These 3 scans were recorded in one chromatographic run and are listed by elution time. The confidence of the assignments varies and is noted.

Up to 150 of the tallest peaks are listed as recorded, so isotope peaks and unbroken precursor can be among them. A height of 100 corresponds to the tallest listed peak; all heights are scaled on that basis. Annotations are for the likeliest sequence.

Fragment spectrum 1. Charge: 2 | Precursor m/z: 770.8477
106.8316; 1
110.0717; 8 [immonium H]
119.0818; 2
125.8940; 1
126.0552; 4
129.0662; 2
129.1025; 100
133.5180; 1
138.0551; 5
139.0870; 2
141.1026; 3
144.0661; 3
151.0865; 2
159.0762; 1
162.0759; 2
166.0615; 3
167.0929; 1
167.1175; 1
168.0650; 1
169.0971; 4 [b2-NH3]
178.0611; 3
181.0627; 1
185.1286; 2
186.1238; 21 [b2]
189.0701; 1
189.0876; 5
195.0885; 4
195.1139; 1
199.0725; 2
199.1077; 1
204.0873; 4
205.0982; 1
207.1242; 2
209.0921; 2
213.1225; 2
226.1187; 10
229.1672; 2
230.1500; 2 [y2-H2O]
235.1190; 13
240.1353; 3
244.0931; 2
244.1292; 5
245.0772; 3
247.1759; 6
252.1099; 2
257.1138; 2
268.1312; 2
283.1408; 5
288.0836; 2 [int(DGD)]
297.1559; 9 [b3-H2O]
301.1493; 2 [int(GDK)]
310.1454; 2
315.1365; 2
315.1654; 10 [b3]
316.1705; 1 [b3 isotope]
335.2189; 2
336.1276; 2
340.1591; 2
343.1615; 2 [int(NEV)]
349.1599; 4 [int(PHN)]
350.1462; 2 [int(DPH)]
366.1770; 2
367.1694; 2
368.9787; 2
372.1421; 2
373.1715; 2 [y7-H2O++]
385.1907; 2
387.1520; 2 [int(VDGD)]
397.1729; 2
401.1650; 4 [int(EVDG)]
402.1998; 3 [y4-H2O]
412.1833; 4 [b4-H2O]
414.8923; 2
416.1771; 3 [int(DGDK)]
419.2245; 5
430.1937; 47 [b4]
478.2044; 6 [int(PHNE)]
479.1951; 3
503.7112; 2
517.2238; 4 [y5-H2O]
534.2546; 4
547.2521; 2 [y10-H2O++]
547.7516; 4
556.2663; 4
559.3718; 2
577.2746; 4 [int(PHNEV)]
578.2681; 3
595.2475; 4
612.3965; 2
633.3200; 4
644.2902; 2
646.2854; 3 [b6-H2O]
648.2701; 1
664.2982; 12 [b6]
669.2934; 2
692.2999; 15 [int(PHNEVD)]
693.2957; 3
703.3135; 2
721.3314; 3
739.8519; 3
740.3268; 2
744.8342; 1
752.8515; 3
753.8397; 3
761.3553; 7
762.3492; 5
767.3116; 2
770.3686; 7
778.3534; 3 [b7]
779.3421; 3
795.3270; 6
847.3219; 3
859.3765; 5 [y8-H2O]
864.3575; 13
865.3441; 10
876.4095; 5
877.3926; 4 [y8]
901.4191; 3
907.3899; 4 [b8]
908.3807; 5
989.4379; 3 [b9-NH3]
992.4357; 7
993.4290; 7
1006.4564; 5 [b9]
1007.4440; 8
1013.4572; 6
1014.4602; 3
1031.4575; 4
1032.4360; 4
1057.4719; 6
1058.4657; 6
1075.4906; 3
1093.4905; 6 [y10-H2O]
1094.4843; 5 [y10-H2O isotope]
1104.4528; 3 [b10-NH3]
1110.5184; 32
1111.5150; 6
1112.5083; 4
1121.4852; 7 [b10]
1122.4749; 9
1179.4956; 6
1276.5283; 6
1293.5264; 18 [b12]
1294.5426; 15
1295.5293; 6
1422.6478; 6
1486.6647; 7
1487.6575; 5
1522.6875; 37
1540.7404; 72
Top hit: GKEDPHNEVDGDKT, probability 0.98
Mods: none; From protein: Dentin sialophosphoprotein (DSPP, Q9NZW4); Species: Homo sapiens; Observed mass: 1539.681 Da

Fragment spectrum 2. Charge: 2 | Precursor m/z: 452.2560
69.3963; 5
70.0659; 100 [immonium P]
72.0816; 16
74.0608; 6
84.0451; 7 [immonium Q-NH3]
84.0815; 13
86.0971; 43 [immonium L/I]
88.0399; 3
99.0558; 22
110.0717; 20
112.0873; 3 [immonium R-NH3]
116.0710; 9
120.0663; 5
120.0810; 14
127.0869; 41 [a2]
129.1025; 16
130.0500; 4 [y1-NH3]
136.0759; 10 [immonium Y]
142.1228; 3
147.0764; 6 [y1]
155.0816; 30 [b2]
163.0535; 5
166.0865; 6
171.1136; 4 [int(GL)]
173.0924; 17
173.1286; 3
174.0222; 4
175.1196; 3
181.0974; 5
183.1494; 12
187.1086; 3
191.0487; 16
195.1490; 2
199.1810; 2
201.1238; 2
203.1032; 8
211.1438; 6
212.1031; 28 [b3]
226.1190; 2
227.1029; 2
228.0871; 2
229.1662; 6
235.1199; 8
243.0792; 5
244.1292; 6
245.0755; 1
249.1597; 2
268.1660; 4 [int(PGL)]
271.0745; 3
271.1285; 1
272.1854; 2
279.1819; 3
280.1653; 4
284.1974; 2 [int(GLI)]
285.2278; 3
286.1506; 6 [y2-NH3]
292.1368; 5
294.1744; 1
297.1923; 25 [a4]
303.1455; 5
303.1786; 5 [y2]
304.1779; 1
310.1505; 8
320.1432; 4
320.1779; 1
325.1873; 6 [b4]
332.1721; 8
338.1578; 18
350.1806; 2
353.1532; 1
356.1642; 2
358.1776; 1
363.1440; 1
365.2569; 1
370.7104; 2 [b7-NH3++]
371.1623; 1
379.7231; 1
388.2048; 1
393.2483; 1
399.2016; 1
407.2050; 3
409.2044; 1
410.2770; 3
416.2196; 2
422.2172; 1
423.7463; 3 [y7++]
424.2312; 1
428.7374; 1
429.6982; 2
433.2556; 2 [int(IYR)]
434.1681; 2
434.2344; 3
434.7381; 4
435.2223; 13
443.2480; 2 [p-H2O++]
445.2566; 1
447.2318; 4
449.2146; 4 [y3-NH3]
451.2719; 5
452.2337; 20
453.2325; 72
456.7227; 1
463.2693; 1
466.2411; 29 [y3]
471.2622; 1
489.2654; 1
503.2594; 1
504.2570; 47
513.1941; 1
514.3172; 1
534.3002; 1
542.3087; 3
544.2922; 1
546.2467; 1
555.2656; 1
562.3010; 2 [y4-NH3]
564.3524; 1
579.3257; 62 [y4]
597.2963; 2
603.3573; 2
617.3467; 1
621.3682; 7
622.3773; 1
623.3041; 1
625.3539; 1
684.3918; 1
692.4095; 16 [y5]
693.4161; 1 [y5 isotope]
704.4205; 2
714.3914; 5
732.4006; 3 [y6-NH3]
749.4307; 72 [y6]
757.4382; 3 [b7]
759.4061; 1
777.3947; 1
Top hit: GPGLIYRQ, probability 0.98
Mods: none; From protein: Alpha-2-HS-glycoprotein (AHSG, P02765); Species: Homo sapiens; Observed mass: 902.497 Da

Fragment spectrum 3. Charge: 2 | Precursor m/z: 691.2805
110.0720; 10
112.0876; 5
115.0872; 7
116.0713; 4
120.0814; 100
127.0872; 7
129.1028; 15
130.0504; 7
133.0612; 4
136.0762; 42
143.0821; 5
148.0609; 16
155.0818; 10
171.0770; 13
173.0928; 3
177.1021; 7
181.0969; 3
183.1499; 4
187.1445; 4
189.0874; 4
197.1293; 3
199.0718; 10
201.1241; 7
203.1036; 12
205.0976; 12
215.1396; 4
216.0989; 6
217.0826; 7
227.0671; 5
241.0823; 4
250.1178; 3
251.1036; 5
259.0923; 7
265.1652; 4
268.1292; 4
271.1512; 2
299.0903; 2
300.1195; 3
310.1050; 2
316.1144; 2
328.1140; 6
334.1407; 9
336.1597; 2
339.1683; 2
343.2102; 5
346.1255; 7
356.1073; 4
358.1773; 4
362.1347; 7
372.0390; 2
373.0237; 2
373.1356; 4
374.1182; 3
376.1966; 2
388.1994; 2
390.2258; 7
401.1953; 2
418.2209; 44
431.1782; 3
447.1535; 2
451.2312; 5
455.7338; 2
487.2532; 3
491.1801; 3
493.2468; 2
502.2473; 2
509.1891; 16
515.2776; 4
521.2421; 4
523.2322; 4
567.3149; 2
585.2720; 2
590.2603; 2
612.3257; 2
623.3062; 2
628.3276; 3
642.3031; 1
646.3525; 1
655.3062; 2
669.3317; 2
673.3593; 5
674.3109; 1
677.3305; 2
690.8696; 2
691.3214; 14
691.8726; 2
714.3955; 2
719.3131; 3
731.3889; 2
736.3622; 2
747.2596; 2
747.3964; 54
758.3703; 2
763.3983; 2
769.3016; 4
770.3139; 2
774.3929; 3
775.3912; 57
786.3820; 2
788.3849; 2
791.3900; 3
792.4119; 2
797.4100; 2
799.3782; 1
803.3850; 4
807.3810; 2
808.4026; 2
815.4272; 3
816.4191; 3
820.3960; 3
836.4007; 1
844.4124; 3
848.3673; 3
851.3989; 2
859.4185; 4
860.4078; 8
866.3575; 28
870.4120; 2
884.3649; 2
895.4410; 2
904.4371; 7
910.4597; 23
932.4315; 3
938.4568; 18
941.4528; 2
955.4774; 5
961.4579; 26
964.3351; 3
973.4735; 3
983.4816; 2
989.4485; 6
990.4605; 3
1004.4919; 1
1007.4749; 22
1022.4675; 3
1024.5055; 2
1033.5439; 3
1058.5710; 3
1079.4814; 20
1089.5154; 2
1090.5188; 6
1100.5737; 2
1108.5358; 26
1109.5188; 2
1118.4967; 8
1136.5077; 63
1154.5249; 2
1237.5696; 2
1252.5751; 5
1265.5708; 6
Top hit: no peptide assigned
Observed mass: 1380.546 Da

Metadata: The specimen is from Homo sapiens. Experimental condition: material: tooth enamel (archaeological remains). Enzyme: none (no digestion step). Acquired on Q Exactive.